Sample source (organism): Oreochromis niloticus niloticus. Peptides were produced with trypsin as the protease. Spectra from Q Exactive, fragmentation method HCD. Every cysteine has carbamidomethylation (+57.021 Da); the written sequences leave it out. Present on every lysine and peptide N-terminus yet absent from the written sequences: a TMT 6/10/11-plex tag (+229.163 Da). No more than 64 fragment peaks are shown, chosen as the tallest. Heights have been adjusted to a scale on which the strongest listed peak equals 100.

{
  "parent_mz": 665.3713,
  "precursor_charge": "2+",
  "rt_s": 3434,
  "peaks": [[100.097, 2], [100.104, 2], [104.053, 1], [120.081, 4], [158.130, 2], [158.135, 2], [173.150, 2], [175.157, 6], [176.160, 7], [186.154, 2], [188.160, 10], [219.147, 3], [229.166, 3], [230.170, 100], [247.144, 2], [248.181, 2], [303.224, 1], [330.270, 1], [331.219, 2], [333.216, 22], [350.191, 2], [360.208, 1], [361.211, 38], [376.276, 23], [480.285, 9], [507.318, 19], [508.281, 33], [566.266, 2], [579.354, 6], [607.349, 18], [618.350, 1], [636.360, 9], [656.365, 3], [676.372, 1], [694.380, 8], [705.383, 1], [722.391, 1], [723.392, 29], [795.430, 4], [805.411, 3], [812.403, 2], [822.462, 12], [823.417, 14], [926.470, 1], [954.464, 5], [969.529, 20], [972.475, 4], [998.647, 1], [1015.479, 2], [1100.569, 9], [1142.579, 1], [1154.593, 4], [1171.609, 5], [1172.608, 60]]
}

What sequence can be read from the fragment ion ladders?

Since the precursor at m/z 665.3713 has charge 2+, its neutral mass is 1328.728 Da.

y ladder, read from the C-terminal end, beginning with water plus a proton (19.018):
y1 376.276: +357.258 = K(+229.16)
y2 507.318: +131.042 = M
y3 636.360: +129.042 = E
y4 723.392: +87.032 = S
y5 822.462: +99.070 = V
y6 969.529: +147.067 = F
From the final y ion to the whole peptide (MH+): 360.21 = M with the terminal +229.16

In the b series, reading runs from the N-terminus and begins at a proton (1.007):
b1 361.211: +360.204 = M with the terminal +229.16
b2 508.281: +147.070 = F
b3 607.349: +99.068 = V
b4 694.380: +87.031 = S
b5 823.417: +129.037 = E
b6 954.464: +131.047 = M
MH+ - H2O - last b ion: 357.26 = K(+229.16)

The peptide MFVSEMK is the match, with a theoretical mass of 1328.724 Da.

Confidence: 99%
Peak annotations: M immonium 104.053 | F immonium 120.081 | FV-CO internal 219.147 | whole tag 230.170 | FV internal 247.144 | a1 333.216 | b1 361.211 | y1 376.276 | a2 480.285 | y2 507.318 | b2 508.281 | a3 579.354 | b3 607.349 | y3-H2O 618.350 | y3 636.360 | precursor-H2O++ 656.365 | b4-H2O 676.372 | b4 694.380 | y4-H2O 705.383 | y4 723.392 | a5 795.430 | b5-H2O 805.411 | y5 822.462 | b5 823.417 | a6 926.470 | b6 954.464 | y6 969.529